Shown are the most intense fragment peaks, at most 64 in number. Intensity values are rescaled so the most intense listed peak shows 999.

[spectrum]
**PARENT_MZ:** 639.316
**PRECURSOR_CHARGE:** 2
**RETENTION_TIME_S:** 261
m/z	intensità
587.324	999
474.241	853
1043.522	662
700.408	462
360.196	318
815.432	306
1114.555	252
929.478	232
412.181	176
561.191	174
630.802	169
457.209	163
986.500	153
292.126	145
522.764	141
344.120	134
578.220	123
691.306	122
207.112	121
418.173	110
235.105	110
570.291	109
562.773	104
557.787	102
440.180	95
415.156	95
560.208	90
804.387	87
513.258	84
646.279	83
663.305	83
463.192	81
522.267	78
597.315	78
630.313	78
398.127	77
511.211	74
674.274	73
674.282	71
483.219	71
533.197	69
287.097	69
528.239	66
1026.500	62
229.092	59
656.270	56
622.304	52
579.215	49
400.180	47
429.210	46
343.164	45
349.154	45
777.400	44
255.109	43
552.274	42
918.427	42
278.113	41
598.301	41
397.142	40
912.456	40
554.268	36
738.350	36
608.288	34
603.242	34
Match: YAGGNDIINGQR - 99%
Modifications: none
Molecular formula: C53H84N18O19
Matched intensity: 78%
Bonds covered: 9 of 11
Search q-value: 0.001
Protein match: Uncharacterized protein (CHGG_08078, Q2GVC6)
Protein's organism: Chaetomium globosum
Annotated peaks: a(2) at 207.112 | int(GGN) at 229.092 | b(2) at 235.105 | int(GND) at 287.097 | b(3) at 292.126 | int(GGND) at 344.120 | b(4) at 349.154 | y(3) at 360.196 | int(GNDI) at 400.180 | y(4)-NH3 at 457.209 | b(5) at 463.192 | y(4) at 474.241 | y(10)-H2O++ at 513.258 | y(10)++ at 522.267 | y(11)++ at 557.787 | b(6)-H2O at 560.208 | b(6)-NH3 at 561.191 | y(5)-NH3 at 570.291 | b(6) at 578.220 | y(5) at 587.324 | prec-H2O++ at 630.313 | prec-NH3++ at 630.802 | a(7) at 663.305 | b(7)-NH3 at 674.274 | b(7) at 691.306 | y(6) at 700.408 | b(8) at 804.387 | y(7) at 815.432 | y(8)-NH3 at 912.456 | b(9) at 918.427 | y(8) at 929.478 | y(9) at 986.500 | y(10)-NH3 at 1026.500 | y(10) at 1043.522 | y(11) at 1114.555

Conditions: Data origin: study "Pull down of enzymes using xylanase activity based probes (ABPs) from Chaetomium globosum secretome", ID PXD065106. Sample origin: Chaetomium globosum. Recorded for this sample: material: secretome; medium: Mandels medium with 10 g/L arabinoxylan; extract: streptavidin bead pull-down, tryptic digest. Cleaved with trypsin. Acquisition was done on timsTOF HT.